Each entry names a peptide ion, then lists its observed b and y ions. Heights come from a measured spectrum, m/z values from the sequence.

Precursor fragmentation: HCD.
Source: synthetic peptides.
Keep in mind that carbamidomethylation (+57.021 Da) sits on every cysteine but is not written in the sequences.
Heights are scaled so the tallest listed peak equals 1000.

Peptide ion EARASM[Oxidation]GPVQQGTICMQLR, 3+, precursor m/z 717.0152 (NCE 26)
175.119/200 = y1
288.203/60 = y2
354.170/60 = y5(2+)
360.161/60 = b7(2+)
408.687/90 = b8(2+)
410.712/60 = y6(2+)
428.225/50 = b4
458.221/270 = b9(2+)
522.251/330 = b10(2+)
547.302/190 = y4
553.776/90 = y9(2+)
586.280/480 = b11(2+)
614.791/190 = b12(2+)
617.805/100 = y10(2+)
662.293/230 = b6
665.314/90 = b13(2+)
707.333/980 = y5
719.314/390 = b7
744.377/70 = y13(2+)
820.417/390 = y6
915.435/770 = b9
921.464/260 = y7
978.486/1000 = y8
1043.494/290 = b10
1106.545/520 = y9
1171.552/70 = b11
1234.603/170 = y10

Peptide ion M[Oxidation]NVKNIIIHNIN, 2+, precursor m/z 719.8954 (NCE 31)
133.061/140 = y1
262.086/300 = b2
361.154/360 = b3
497.247/420 = y4
540.305/430 = b9(2+)
597.327/1000 = b10(2+)
603.292/70 = b5
610.331/110 = y5
653.869/210 = b11(2+)
716.376/220 = b6
829.460/240 = b7
942.544/400 = b8
950.542/80 = y8
1078.637/100 = y9
1079.603/120 = b9

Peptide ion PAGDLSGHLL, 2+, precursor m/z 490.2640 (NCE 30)
132.102/30 = y1
169.097/380 = b2
226.119/60 = b3
245.186/130 = y2
341.146/180 = b4
368.175/1000 = b8(2+)
382.245/70 = y3
424.717/420 = b9(2+)
439.266/60 = y4
454.230/50 = b5
526.298/120 = y5
541.262/10 = b6
598.283/90 = b7
639.382/110 = y6
735.342/320 = b8
754.409/60 = y7
811.431/550 = y8
848.426/30 = b9
882.468/530 = y9

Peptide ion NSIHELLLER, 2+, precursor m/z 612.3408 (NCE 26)
175.119/140 = y1
202.082/210 = b2
304.162/70 = y2
315.166/200 = b3
417.246/120 = y3
452.225/230 = b4
455.261/930 = y7(2+)
511.803/400 = y8(2+)
530.330/200 = y4
555.319/200 = y9(2+)
581.268/180 = b5
643.414/290 = y5
694.352/100 = b6
772.456/610 = y6
807.436/80 = b7
909.515/1000 = y7
920.520/50 = b8
1022.599/90 = y8
1049.563/60 = b9

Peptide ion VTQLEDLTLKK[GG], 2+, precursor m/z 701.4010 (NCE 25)
201.123/140 = b2
261.156/360 = y1
329.182/290 = b3
389.251/370 = y2
442.266/190 = b4
502.335/200 = y3
571.309/190 = b5
601.343/400 = y9(2+)
603.382/400 = y4
651.867/380 = y10(2+)
686.336/110 = b6
716.466/240 = y5
799.420/140 = b7
831.493/610 = y6
900.467/70 = b8
960.536/1000 = y7
1073.620/790 = y8
1201.679/180 = y9

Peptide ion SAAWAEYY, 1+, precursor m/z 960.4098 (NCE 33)
159.076/360 = b2
182.081/270 = y1
230.114/670 = b3
345.145/670 = y2
416.193/760 = b4
487.230/1000 = b5
616.273/550 = b6
779.336/110 = b7

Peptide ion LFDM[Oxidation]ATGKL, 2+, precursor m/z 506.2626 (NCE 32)
132.102/100 = y1
260.197/150 = y2
261.160/210 = b2
317.218/230 = y3
318.673/30 = y6(2+)
376.187/170 = b3
418.266/290 = y4
449.721/130 = y8(2+)
489.303/260 = y5
523.222/50 = b4
636.339/240 = y6
751.365/1000 = y7
880.423/50 = b8
898.434/520 = y8

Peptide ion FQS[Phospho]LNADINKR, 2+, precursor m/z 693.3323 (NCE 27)
175.119/200 = y1
276.134/630 = b2
303.214/80 = y2
415.728/40 = y7(2+)
417.257/210 = y3
443.133/170 = b3
472.270/70 = y8(2+)
530.341/410 = y4
555.769/290 = y9(2+)
619.798/40 = y10(2+)
645.368/390 = y5
670.260/70 = b5
716.405/520 = y6
741.297/50 = b6
830.448/1000 = y7
856.324/80 = b7
943.532/590 = y8
1110.530/460 = y9

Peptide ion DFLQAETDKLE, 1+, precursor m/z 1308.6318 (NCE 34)
261.145/40 = y2
263.103/1000 = b2
376.187/860 = b3
389.239/510 = y3
504.245/570 = b4
575.282/670 = b5
605.314/410 = y5
704.325/280 = b6
734.357/190 = y6
805.394/370 = y7
920.400/60 = b8
933.452/80 = y8
1046.536/100 = y9
1048.495/60 = b9
1161.579/370 = b10
1193.605/60 = y10

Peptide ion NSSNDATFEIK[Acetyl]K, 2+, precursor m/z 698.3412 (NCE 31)
147.113/220 = y1
202.082/730 = b2
289.114/90 = b3
317.218/1000 = y2
403.157/20 = b4
430.302/480 = y3
518.184/80 = b5
559.345/360 = y4
589.221/10 = b6
690.269/10 = b7
706.413/670 = y5
807.461/820 = y6
878.498/540 = y7
993.525/460 = y8
1107.568/460 = y9
1194.600/490 = y10
1281.632/40 = y11

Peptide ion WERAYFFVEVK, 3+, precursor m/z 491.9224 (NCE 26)
147.113/150 = y1
237.650/10 = y4(2+)
246.181/450 = y2
272.137/10 = b4(2+)
311.184/120 = y5(2+)
353.669/70 = b5(2+)
375.224/120 = y3
384.718/80 = y6(2+)
427.203/60 = b6(2+)
472.230/10 = b3
474.292/460 = y4
500.737/40 = b7(2+)
543.267/50 = b4
550.272/10 = b8(2+)
579.819/180 = y9(2+)
614.793/20 = b9(2+)
621.361/600 = y5
644.340/1000 = y10(2+)
706.331/320 = b5
768.429/230 = y6
853.399/270 = b6
1000.468/110 = b7
1099.536/30 = b8
1228.579/10 = b9